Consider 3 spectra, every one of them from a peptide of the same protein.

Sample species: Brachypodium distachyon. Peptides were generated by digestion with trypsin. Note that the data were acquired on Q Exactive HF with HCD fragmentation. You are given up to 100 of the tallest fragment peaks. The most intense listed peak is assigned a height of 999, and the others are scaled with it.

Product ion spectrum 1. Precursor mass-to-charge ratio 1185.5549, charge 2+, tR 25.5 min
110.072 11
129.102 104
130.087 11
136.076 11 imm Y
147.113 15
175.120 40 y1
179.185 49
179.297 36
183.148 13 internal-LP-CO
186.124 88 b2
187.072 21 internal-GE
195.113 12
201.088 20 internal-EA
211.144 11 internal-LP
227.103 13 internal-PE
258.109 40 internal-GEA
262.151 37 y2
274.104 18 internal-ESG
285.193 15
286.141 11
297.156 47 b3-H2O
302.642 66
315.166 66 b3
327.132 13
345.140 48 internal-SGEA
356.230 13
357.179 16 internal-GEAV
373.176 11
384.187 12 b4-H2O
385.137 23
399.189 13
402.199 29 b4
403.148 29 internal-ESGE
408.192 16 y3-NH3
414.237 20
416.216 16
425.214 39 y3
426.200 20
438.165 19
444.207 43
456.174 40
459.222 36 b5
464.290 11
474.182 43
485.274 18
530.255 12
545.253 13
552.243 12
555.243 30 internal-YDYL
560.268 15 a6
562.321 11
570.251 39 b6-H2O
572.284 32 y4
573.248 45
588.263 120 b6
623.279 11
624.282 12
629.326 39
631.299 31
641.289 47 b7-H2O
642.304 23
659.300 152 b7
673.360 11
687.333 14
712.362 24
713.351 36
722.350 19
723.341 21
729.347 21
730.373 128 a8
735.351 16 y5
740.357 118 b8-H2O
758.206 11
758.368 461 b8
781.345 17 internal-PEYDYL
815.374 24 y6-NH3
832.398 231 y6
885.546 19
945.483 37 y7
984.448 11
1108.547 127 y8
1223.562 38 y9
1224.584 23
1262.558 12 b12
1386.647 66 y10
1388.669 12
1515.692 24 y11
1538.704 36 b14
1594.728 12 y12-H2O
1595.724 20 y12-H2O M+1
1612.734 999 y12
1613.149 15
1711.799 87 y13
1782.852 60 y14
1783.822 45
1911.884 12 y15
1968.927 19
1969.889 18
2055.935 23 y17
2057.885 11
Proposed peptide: GKESGEAVPEYDYLPYFYSR
How sure: 99%

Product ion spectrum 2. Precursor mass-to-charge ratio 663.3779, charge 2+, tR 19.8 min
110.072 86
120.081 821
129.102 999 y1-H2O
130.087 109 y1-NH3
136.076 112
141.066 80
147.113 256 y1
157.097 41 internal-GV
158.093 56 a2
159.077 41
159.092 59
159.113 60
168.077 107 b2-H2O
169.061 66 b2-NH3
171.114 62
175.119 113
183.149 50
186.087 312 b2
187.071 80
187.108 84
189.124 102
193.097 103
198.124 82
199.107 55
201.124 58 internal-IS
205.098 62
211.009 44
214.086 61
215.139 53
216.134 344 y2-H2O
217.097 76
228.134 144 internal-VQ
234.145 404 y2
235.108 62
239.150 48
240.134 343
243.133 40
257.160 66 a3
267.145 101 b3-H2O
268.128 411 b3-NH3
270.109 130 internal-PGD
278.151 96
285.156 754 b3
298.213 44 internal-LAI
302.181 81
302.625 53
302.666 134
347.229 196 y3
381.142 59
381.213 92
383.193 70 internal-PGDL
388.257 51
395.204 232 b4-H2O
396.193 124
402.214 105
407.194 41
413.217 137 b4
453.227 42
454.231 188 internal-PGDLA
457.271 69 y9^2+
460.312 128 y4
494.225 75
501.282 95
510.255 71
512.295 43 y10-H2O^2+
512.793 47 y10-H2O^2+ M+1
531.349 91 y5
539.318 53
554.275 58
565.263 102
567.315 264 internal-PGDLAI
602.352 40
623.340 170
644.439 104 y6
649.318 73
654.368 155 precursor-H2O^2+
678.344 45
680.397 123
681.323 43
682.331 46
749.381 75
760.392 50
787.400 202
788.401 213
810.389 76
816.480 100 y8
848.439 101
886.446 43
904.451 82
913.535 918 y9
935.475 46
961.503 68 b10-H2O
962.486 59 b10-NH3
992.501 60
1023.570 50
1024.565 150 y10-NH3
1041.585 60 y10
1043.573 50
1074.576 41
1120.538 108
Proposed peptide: QGVQPGDLAIISK
How sure: 99%

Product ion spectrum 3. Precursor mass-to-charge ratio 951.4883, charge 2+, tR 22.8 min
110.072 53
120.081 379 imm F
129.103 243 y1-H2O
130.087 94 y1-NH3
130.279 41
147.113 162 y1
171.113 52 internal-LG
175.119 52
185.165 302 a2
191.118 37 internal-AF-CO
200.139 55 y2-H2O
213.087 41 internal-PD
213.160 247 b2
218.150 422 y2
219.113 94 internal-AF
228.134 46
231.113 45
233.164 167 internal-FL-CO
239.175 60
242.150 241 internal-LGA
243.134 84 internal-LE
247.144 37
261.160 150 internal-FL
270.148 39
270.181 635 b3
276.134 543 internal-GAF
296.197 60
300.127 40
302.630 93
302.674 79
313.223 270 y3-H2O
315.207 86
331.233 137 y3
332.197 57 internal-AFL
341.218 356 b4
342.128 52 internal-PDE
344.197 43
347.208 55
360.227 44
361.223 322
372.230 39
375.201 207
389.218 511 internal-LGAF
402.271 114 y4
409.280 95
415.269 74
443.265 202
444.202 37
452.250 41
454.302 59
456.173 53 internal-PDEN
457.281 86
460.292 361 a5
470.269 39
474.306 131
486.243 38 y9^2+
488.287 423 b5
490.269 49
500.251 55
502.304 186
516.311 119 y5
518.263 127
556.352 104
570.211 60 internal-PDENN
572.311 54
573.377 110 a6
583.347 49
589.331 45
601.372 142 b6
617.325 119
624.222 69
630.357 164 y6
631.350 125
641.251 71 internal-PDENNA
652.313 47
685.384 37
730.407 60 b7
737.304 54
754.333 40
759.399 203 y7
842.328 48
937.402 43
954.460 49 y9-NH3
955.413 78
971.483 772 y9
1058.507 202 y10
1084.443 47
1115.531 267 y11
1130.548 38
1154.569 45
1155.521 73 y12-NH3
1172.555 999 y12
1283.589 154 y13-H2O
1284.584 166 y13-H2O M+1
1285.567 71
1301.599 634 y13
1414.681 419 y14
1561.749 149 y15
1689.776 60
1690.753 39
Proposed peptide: VLGAFLEGGSPDENNAIAK
How sure: 99%

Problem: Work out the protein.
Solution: monodehydroascorbate reductase (NADH) (LOC100825974, I1IT00).

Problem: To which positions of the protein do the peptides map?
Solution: QGVQPGDLAIISK (28-40), GKESGEAVPEYDYLPYFYSR (332-351), VLGAFLEGGSPDENNAIAK (392-410).

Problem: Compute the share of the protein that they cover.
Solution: 52 of 435 residues, which is 12%.